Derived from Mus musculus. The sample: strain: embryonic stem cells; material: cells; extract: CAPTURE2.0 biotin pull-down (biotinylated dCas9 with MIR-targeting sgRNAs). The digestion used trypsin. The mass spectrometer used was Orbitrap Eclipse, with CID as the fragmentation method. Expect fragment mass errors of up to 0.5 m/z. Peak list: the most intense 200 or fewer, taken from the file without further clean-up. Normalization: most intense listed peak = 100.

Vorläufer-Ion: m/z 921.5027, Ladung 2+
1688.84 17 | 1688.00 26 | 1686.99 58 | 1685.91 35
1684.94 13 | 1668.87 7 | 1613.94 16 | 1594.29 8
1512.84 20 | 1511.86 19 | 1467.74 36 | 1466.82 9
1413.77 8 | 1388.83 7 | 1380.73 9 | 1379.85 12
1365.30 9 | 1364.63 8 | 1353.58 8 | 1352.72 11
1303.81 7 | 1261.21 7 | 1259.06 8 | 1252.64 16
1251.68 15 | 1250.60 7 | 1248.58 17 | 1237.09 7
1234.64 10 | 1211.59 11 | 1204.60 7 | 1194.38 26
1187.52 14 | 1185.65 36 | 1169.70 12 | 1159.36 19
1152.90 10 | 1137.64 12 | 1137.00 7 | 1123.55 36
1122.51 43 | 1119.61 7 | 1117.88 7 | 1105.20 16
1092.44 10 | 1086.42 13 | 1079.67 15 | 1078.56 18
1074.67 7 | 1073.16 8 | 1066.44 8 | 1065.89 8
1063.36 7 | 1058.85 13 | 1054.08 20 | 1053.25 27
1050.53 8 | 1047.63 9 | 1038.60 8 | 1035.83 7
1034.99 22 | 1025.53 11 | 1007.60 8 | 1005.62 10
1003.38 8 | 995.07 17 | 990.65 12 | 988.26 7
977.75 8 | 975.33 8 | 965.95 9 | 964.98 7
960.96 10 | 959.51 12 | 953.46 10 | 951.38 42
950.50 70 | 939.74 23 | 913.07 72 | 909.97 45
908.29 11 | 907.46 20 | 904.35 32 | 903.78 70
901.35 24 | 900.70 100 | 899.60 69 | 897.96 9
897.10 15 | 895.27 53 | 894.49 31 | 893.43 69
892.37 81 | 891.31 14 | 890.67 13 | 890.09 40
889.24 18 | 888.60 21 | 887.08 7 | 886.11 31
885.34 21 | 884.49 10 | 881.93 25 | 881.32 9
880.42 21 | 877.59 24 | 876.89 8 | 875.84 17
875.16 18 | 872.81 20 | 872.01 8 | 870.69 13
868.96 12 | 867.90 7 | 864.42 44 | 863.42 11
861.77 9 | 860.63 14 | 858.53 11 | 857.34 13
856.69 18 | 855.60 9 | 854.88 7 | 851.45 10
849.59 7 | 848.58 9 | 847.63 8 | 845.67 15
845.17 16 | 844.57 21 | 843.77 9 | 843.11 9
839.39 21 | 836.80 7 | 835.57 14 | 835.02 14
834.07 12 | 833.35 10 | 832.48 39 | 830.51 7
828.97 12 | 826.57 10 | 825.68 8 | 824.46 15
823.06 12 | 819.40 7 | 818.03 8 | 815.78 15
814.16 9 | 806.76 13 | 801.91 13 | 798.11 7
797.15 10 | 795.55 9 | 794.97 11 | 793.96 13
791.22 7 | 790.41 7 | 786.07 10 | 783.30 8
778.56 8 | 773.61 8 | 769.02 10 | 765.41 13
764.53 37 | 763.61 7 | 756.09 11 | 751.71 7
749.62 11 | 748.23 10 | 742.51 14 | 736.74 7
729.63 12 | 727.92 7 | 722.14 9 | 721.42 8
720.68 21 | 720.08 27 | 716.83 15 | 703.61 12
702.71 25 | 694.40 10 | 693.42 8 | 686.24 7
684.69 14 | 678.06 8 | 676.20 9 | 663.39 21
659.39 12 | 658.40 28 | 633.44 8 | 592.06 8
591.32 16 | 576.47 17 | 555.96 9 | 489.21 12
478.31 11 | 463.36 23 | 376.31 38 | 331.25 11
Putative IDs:
* (+229.16)-TFLEGDWTSLSK(+229.16) [firm, 99%]
Modifications: a TMT 6/10/11-plex tag on the N-terminus and a TMT 6/10/11-plex tag on K12
Error: -3.7 ppm
Cleavages seen: 10 of 11
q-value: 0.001
Neutral mass: 1840.991 Da
Order taken from the database: G5-D6
Ions assigned: b1 = 331.25, y1 = 376.31, y2 = 463.36, b2 = 478.31, y3 = 576.47, b3 = 591.32, y4 = 663.39, y5 = 764.53, y5 isotope = 765.41, b6 = 892.37, y6 = 950.50, y6 isotope = 951.38, a7 = 1050.53, b7 = 1078.56, b7 isotope = 1079.67, y8 = 1122.51, y8 isotope = 1123.55, b9-H2O = 1248.58, y9 = 1251.68, y10 = 1364.63, b11 = 1466.82, y11 = 1511.86, y11 isotope = 1512.84